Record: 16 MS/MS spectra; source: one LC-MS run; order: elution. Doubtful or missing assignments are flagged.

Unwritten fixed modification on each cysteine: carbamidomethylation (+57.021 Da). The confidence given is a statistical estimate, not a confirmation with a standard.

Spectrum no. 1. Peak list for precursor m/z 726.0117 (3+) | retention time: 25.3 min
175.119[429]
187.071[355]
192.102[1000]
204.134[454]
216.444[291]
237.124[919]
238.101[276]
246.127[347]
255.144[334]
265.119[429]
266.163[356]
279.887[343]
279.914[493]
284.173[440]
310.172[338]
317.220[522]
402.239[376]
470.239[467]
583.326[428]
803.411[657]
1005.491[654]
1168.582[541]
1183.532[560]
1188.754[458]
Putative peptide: YKTEGESNVYTTGYIGEHK
P(correct): 90%
Alternatives: nothing close
Marked peaks:
266.16	y2-H2O
284.17	y2
470.24	y4
583.33	y5
803.41	y7
1005.49	y9
1168.58	y10

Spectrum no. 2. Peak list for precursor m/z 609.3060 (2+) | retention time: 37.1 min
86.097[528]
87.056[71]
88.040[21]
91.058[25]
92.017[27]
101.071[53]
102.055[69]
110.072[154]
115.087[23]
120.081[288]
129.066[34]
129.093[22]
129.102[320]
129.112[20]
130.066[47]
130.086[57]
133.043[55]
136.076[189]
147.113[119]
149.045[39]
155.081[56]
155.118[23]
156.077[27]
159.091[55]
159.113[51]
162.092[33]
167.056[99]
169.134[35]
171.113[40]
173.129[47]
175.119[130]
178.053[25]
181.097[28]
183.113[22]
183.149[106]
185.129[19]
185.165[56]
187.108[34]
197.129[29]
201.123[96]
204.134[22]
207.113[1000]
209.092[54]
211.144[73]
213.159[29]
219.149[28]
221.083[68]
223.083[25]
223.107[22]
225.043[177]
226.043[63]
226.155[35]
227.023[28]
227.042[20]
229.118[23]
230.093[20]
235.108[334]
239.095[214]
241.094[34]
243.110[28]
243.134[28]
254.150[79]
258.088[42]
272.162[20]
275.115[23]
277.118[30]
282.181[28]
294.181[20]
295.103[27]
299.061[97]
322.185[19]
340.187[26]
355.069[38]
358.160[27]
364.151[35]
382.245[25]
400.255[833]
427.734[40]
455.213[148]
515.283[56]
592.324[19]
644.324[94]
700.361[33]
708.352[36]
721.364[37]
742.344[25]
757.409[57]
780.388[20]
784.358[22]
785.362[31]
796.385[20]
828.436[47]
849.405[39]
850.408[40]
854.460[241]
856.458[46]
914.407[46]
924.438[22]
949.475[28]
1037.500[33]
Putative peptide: SFEPLEDPGVK
P(correct): 99%
Alternatives: nothing close
Marked peaks:
86.10	Imm-L/I
88.04	Imm-D
102.06	Imm-E
120.08	Imm-F
129.10	y1-H2O
130.09	y1-NH3
147.11	y1
155.08	int PG
183.15	int PL-CO
207.11	a2
211.14	int PL
235.11	b2
243.13	int LE
254.15	int PGV
277.12	int FE
340.19	int EPL
358.16	int LED
364.15	b3
382.25	y4-H2O
400.26	y4
427.73	y8++
455.21	int PLED
515.28	y5
644.32	y6
757.41	y7
854.46	y8

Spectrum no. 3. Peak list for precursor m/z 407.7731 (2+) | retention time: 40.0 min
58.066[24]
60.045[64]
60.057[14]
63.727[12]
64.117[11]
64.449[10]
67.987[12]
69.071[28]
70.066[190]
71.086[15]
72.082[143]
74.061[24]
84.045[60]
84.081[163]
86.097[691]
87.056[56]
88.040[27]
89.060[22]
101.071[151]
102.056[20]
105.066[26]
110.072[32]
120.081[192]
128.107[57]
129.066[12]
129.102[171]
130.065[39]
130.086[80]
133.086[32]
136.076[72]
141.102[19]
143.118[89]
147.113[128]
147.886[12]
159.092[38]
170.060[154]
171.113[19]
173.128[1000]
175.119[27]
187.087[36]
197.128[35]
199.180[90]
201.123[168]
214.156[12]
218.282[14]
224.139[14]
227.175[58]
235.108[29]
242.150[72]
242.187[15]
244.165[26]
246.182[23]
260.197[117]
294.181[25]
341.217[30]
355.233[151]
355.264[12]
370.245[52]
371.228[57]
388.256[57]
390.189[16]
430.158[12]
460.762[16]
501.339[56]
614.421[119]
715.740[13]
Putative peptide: SLLLQLK
P(correct): 45%
Alternatives: SILLQLK (prob. 45%)
Marked peaks (best match):
60.05	a1
84.05	Imm-Q-NH3
84.08	Imm-K-NH3
86.10	Imm-L/I
101.07	Imm-Q
129.10	y1-H2O
130.09	y1-NH3
147.11	y1
173.13	a2
199.18	int LL-CO
201.12	b2
214.16	int LQ-CO
227.18	int LL
242.15	int LQ
242.19	y2-H2O
260.20	y2
355.23	int LLQ
370.25	y3-H2O
371.23	y3-NH3
388.26	y3
501.34	y4
614.42	y5

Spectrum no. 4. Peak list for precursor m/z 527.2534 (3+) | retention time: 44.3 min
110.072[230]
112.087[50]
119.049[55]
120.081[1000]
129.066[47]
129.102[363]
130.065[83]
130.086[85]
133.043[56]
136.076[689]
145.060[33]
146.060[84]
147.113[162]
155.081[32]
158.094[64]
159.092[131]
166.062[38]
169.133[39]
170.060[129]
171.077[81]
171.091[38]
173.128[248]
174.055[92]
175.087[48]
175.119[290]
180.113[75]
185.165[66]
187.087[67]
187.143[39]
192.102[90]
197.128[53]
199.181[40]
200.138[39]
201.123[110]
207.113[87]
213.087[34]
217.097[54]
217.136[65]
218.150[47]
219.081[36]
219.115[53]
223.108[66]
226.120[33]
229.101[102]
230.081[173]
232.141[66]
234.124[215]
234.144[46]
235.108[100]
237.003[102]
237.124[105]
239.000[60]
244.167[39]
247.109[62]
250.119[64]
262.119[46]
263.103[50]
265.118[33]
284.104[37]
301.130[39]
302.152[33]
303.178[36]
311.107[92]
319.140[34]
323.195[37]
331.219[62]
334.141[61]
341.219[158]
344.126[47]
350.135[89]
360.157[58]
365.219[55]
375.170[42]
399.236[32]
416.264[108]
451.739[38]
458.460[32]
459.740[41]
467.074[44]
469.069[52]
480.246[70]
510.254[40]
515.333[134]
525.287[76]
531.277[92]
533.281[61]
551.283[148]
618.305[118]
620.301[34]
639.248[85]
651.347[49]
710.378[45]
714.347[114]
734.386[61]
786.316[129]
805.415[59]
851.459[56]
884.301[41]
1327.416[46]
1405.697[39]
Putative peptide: NYKPDFTYADFAK
P(correct): 95%
Alternatives: nothing close
Marked peaks:
120.08	Imm-F
129.10	y1-H2O
130.09	y1-NH3
136.08	Imm-Y
147.11	y1
200.14	y2-H2O
201.12	y2-NH3
218.15	y2
250.12	a2
334.14	int ADF
350.14	int YAD
360.16	int PDF
365.22	y3
480.25	y4
551.28	y5
714.35	y6

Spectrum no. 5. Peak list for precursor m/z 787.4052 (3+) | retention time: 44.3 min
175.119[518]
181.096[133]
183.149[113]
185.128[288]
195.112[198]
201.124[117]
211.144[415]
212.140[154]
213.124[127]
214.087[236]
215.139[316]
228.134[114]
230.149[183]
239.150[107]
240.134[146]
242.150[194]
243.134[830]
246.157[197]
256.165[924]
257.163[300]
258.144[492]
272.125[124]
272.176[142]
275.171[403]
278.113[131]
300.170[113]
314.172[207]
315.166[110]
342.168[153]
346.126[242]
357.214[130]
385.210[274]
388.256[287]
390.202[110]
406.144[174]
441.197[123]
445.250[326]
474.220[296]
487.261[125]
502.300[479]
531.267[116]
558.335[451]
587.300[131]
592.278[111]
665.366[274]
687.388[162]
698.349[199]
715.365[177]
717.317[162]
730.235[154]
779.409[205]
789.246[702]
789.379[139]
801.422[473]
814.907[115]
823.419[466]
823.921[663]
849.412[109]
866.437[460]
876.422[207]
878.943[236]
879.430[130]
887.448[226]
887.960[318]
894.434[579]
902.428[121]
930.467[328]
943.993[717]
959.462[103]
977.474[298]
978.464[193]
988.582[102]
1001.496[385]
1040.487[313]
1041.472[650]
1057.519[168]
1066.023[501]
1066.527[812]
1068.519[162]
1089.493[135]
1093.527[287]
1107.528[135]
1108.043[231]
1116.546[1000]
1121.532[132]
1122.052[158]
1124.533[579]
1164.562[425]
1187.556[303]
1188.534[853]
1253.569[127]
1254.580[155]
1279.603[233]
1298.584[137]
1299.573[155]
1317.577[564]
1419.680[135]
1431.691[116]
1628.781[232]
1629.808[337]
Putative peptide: KTEDLQPIRDAYENELAQAR
P(correct): 90%
Alternatives: nothing close
Marked peaks:
175.12	y1
212.14	b2-H2O
213.12	b2-NH3
230.15	b2
246.16	y2
314.17	int ELA
342.17	b3-NH3
346.13	int TED
445.25	y4
474.22	b4
558.34	y5
587.30	b5
687.39	y6
715.37	b6
801.42	y7
814.91	y14-NH3++
823.42	y14++
823.92	y14++ 13C
878.94	y15-NH3++
887.45	y15++
930.47	y8
943.99	y16++
1001.50	y17++
1057.52	y18-NH3++
1066.02	y18++
1066.53	y18++ 13C
1093.53	y9
1107.53	y19-H2O++
1108.04	y19-NH3++
1116.55	y19++
1164.56	y10
1279.60	y11
1628.78	y14-NH3

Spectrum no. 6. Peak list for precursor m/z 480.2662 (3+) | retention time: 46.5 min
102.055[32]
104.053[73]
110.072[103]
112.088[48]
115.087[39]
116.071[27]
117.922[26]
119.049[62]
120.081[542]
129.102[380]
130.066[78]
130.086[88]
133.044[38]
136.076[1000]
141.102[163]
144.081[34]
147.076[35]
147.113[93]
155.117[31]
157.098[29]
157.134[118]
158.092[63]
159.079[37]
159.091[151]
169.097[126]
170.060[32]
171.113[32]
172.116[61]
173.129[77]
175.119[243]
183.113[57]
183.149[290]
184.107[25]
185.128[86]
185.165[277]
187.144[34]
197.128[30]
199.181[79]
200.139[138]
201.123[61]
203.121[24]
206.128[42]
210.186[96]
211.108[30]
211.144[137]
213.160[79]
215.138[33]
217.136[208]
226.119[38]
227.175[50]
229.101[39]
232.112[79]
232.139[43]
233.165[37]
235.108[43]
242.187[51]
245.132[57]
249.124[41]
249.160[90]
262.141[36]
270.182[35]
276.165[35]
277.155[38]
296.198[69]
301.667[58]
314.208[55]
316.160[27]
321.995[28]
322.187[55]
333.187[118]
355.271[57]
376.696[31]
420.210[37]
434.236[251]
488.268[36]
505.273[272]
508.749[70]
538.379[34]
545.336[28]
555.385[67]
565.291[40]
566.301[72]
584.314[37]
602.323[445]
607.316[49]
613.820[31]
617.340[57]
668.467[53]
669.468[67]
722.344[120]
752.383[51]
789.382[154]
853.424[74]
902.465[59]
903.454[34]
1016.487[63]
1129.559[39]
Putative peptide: no reliable match

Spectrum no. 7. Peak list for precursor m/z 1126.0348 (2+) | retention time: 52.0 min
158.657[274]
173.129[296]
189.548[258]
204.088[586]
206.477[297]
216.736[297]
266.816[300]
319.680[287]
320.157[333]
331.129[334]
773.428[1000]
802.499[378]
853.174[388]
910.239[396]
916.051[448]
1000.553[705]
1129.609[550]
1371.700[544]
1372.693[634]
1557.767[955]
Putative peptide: TVDNTYWNQENLGGIQATAR
P(correct): 90%
Alternatives: nothing close
Marked peaks:
173.13	a2
773.43	y8
1000.55	y10
1129.61	y11
1371.70	y13
1372.69	y13 13C
1557.77	y14

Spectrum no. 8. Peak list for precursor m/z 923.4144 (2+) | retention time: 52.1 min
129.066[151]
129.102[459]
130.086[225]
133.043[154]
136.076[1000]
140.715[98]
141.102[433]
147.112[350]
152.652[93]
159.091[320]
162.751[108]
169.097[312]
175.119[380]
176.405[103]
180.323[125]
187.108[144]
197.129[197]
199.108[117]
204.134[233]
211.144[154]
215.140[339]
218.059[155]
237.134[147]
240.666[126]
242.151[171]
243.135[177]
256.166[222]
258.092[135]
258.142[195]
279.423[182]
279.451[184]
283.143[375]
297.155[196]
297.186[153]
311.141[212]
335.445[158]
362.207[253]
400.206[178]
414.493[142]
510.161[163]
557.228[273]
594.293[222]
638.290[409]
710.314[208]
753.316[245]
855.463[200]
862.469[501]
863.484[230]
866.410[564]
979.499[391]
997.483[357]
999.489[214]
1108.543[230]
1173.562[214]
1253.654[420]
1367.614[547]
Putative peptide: YFPAGSDEIIDYNGER
P(correct): 99%
Alternatives: nothing close
Marked peaks:
136.08	Imm-Y
175.12	y1
283.14	a2
311.14	b2
638.29	y5
753.32	y6
866.41	y7
979.50	y8
1108.54	y9
1367.61	y12

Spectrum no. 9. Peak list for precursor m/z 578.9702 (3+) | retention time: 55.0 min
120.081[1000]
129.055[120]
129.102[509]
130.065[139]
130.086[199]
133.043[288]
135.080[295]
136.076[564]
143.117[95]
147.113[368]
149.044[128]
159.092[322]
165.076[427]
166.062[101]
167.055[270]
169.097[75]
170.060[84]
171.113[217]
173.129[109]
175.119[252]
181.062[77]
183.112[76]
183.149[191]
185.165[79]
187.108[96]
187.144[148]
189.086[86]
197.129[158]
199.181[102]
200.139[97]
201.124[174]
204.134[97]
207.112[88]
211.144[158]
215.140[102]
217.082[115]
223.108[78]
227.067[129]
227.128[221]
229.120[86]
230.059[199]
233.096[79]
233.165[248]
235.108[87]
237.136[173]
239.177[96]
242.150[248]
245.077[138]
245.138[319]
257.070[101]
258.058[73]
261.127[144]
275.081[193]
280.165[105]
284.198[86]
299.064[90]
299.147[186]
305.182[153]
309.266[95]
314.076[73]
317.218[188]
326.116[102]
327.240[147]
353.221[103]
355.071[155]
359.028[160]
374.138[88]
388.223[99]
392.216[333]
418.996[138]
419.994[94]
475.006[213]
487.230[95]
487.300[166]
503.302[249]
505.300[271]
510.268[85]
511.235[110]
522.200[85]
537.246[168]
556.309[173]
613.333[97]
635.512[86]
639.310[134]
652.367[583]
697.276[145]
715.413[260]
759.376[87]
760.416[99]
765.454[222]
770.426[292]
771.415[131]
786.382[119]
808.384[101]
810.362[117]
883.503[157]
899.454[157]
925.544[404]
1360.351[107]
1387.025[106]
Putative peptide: GHEAAACIPLLDLAQR
P(correct): 90%
Alternatives: nothing close
Marked peaks:
133.04	Imm-C(cam)
175.12	y1
487.30	y4
537.25	b6
697.28	b7
715.41	y6
810.36	b8
925.54	y8

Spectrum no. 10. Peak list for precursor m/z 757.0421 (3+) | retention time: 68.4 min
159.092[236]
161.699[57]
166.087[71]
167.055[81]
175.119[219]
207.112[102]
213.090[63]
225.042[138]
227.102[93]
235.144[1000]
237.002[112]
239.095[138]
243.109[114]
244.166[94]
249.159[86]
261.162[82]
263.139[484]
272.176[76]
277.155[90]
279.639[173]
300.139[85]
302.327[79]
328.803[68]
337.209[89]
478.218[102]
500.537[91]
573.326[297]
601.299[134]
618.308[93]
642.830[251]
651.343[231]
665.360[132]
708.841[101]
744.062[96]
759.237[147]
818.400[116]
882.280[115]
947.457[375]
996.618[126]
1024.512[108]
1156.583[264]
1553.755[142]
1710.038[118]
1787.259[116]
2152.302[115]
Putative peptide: VYIGSFWDQPLQFDQNRR
P(correct): 90%
Alternatives: nothing close
Marked peaks:
159.09	Imm-W
175.12	y1
235.14	a2
243.11	int QN
249.16	int YI-CO
263.14	b2
277.16	int YI
573.33	y4
601.30	int PLQFD
642.83	y10-NH3++
651.34	y10++
818.40	y6-NH3
947.46	y15++
1156.58	y9-NH3

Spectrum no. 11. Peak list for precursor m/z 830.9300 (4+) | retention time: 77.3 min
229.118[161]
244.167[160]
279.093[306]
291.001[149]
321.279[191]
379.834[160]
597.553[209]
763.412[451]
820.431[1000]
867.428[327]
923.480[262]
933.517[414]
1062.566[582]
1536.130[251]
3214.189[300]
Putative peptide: IPPYYYIHVLDQNTNVTNIEIGPQTYVR
P(correct): 60%
Alternatives: nothing close
Marked peaks:
229.12	int LD
763.41	y6
820.43	y7
933.52	y8
1062.57	y9

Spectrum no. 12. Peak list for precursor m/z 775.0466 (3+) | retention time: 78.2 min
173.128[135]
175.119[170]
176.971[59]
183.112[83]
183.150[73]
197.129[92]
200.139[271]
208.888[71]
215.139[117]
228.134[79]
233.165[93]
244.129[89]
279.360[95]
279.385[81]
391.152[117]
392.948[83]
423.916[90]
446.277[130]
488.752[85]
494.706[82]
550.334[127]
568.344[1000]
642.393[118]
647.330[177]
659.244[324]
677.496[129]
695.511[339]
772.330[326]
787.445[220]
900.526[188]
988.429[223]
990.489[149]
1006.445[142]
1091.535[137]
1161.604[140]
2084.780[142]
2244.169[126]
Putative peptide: HGGEDYIFSLLTGYSDPPAGVK
P(correct): 90%
Alternatives: nothing close
Marked peaks:
228.13	int AGV
494.71	b9-H2O++
568.34	y6
659.24	b6
772.33	b7
988.43	b9-H2O
990.49	y10
1006.45	b9
1091.54	y11

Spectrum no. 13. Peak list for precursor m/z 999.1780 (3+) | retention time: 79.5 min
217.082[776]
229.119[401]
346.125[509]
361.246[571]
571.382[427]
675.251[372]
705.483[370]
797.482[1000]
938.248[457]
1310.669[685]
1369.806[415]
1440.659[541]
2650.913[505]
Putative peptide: SEEAEFYKDLLDQLELM[Oxidation]KPEPITIK
P(correct): 90%
Alternatives: nothing close
Marked peaks:
217.08	b2
229.12	int DL
346.13	b3
361.25	y3
571.38	y5
797.48	y7
1440.66	b12

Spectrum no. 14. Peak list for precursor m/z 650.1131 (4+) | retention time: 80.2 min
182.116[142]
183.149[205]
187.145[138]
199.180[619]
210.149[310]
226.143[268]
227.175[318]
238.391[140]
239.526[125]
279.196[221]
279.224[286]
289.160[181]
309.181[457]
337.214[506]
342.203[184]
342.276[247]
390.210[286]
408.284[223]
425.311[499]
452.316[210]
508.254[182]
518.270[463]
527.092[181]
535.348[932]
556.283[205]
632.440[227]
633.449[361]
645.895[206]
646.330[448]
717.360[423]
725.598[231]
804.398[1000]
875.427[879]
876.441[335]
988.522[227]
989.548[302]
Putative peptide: IIDPFTIKPIDAATIIASAQQTGGR
P(correct): 90%
Alternatives: nothing close
Marked peaks:
199.18	a2
227.18	b2
289.16	y3
342.20	b3
390.21	y4
518.27	y5
646.33	y6
717.36	y7
804.40	y8
875.43	y9
988.52	y10

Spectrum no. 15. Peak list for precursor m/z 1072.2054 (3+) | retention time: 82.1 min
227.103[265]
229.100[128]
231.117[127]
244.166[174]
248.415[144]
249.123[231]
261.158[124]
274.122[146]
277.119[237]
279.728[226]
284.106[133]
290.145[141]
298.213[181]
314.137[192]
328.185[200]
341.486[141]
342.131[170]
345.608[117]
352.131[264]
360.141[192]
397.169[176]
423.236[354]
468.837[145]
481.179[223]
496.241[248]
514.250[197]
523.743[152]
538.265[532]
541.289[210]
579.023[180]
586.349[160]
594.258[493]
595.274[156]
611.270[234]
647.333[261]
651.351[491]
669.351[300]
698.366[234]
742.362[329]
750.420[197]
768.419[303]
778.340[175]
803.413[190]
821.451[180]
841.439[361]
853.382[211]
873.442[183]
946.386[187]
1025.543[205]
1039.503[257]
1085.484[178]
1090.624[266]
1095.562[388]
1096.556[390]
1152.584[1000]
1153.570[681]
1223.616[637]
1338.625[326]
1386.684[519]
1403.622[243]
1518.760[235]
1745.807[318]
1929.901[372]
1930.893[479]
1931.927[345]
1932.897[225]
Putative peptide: VLDPESTVIAIFPSPMMYAGPTEVQWHAK
P(correct): 90%
Alternatives: nothing close
Marked peaks:
298.21	int IAI
314.14	int PES
328.19	b3
342.13	int DPE
360.14	int PMM
514.25	int PESTV
541.29	y4
669.35	y5
742.36	b7
768.42	y6
841.44	b8
1025.54	b10
1095.56	y9
1152.58	y10
1223.62	y11
1386.68	y12
1745.81	y15
1929.90	y17
1930.89	y17 13C

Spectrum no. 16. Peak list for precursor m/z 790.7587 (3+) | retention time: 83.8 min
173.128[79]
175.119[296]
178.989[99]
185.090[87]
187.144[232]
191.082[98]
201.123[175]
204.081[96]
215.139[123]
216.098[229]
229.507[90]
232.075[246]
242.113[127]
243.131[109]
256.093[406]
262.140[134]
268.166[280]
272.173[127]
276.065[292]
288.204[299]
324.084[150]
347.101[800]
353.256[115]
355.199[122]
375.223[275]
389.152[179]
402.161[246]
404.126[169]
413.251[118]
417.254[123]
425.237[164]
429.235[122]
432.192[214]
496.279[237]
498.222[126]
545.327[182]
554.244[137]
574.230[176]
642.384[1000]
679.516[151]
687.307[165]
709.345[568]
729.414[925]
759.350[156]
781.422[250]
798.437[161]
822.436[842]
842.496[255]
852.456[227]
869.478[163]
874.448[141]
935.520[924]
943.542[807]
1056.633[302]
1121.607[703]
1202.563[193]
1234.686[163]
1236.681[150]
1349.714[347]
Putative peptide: NTGEILGLAGCDLLTISPGLLDK
P(correct): 99%
Alternatives: nothing close
Marked peaks:
216.10	b2
242.11	int SPG
256.09	b3-NH3
262.14	y2
268.17	int PGL
355.20	int ISPG
375.22	y3
389.15	int CDL
402.16	b4
404.13	int AGCD
496.28	int PGLLD
498.22	b5-NH3
545.33	y5
642.38	y6
729.41	y7
781.42	b8-NH3
798.44	b8
842.50	y8
852.46	b9-NH3
869.48	b9
943.54	y9
1056.63	y10

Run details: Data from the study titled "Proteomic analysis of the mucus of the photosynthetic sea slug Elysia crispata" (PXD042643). Source organism: Elysia crispata. Recorded for this sample: material: mucus; time: adult. Enzyme used for proteolysis: trypsin. These are HCD spectra acquired on Q Exactive.